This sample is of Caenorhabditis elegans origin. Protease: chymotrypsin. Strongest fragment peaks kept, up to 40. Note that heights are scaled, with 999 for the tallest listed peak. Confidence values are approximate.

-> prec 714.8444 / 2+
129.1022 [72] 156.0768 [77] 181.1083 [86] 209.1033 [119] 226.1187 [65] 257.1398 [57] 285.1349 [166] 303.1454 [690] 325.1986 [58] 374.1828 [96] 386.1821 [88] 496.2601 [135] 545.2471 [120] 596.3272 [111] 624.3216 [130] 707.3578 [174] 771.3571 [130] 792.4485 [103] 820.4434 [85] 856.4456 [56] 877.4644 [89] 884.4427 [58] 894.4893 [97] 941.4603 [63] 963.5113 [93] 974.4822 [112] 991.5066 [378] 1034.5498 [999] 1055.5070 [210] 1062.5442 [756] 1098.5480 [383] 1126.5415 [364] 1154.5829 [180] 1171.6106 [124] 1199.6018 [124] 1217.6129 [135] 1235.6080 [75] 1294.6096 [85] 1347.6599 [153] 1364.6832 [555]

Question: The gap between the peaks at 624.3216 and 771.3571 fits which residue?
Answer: A residue mass of 147.0354, that of methionine (M) with oxidation, matches the observed gap of 147.0355.

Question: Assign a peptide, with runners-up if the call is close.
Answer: APRGNQM[Oxidation]LGNAHF (prob. 0.99)

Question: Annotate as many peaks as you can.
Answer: y2+ 303.15; y3+ 374.18; y5+ 545.25; b3+ 325.20; b5+ 496.26; b6+ 624.32; b7+ 771.36; b7++ 386.18; b8+ 884.44; b9+ 941.46; b10+ 1055.51; b11+ 1126.54; y2-H2O+ 285.13; b7-CH4SO+ 707.36; b8-CH4SO+ 820.44; b9-CH4SO+ 877.46; b10-CH4SO+ 991.51; b11-CH4SO+ 1062.54; b12-CH4SO+ 1199.60; a6+ 596.33; a8+ 856.45; a11+ 1098.55

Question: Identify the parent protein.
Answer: Large ribosomal subunit protein eL13 (rpl-13, P91128), residues 2 to 14.